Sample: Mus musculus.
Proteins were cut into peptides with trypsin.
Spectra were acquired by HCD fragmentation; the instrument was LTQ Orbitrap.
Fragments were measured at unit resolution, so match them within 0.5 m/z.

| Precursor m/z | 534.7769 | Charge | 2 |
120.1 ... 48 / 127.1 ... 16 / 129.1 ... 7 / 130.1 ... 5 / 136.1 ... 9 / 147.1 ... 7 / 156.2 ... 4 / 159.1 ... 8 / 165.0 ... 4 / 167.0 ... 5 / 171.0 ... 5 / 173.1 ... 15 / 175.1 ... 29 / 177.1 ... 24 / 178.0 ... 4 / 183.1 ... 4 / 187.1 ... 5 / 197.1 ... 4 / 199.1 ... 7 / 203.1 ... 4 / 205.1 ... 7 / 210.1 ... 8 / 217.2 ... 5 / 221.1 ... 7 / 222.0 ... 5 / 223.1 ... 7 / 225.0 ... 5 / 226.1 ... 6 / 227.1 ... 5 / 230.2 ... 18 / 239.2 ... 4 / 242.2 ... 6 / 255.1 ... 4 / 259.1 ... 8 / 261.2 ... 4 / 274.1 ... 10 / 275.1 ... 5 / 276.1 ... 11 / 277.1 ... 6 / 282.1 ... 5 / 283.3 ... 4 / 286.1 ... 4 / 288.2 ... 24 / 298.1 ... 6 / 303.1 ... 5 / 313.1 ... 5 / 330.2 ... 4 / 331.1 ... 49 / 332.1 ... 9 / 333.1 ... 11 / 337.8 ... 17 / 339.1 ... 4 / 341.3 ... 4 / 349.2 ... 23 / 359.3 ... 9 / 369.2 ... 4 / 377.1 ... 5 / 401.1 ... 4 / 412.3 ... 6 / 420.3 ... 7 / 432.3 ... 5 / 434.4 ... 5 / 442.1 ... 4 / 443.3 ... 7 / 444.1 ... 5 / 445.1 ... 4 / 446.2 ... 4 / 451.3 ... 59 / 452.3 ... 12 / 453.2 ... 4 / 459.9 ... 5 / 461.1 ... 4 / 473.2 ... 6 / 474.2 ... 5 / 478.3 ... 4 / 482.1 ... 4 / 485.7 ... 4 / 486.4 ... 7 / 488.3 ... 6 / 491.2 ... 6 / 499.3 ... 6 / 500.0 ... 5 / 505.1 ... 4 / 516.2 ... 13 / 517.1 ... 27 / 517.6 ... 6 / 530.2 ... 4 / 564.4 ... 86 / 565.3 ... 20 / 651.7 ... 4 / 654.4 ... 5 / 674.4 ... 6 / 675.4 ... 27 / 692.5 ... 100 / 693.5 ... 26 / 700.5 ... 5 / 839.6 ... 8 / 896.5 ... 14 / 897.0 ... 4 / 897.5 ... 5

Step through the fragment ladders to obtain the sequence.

Precursor: m/z 534.7769; charge: 2+; neutral mass: 1067.539 Da.

Starting from water plus a proton (19.018), the y series reads from the C-terminus:
y1 175.1: +156.1 = R
y2 288.2: +113.1 = L/I
y3 451.3: +163.1 = Y
y4 564.4: +113.1 = L/I
y5 692.5: +128.1 = K/Q
y6 839.6: +147.1 = F
y7 896.5: +56.9 = G
From the final y ion to the full peptide (MH+): 172.0 = a gap that could be A + T, or D + G

We read the b series from the N-terminus, starting from a proton (1.007):
b2 173.1: +172.1 = a gap that could be A + T, or D + G
b3 230.2: +57.1 = G
b4 377.1: +146.9 = F
b5 505.1: +128.0 = K/Q

From these steps alone: [gap 172.1]GF(K/Q)LYLR. L is written for L/I.

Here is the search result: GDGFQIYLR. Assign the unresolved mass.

GD weighs 172.048, for the gap of 172.1.
Peptide mass: 1067.540 Da (calculated).

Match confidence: 0.99
Annotation: F immonium = 120.1 | Y immonium = 136.1 | b2 = 173.1 | y1 = 175.1 | b3 = 230.2 | y2 = 288.2 | a4 = 349.2 | b4 = 377.1 | y3 = 451.3 | y3 isotope = 452.3 | b5-NH3 = 488.3 | b5 = 505.1 | y4 = 564.4 | y4 isotope = 565.3 | y5-NH3 = 675.4 | y5 = 692.5 | y5 isotope = 693.5 | y6 = 839.6 | y7 = 896.5